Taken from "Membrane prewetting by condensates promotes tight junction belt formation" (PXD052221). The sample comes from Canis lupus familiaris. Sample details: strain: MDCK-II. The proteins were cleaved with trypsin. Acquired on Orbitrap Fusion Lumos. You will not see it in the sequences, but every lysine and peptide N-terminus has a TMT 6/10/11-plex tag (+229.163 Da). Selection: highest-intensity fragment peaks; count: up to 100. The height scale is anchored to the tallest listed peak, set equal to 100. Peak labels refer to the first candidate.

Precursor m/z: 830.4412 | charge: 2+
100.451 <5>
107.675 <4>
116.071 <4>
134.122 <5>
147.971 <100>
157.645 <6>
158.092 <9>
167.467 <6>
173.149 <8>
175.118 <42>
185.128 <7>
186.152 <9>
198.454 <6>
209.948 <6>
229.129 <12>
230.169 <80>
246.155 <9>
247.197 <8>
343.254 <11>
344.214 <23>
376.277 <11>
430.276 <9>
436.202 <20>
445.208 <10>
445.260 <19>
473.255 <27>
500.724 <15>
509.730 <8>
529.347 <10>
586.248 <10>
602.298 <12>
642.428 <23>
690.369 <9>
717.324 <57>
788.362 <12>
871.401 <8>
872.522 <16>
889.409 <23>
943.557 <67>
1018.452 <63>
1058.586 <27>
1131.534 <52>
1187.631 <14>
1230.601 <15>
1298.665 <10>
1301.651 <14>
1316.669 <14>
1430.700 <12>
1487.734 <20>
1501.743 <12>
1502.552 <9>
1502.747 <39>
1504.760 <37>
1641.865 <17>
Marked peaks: 175.12 = y1 +R; 246.16 = y2 +A; 430.28 = y4 +AL; 529.35 = y5 +V; 642.43 = y6 +L; 872.52 = y8 +TE; 943.56 = y9 +A; 1058.59 = y10 +D; 1187.63 = y11 +E; 1316.67 = y12 +E; 344.21 = b1 +N; 473.26 = b2 +E; 602.30 = b3 +E; 717.32 = b4 +D; 788.36 = b5 +A; 889.41 = b6 +T; 1018.45 = b7 +E; 1131.53 = b8 +L; 1230.60 = b9 +V; 1301.65 = b10 +A; 158.09 = y1-17; 229.13 = y2-17; 1298.67 = y12-18; 871.40 = b6-18; 445.26 = a2; 185.13 = AL internal; 230.17 = whole tag
Best candidate: NEEDATELVALAR, high
Mods: only the fixed ones | Formula: C67[13C]4H119N18[15N]O26 | Calculated monoisotopic mass: 1658.8678 Da | Precursor mass error: +0.0 ppm | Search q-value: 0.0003 | Residues the ladder does not order: none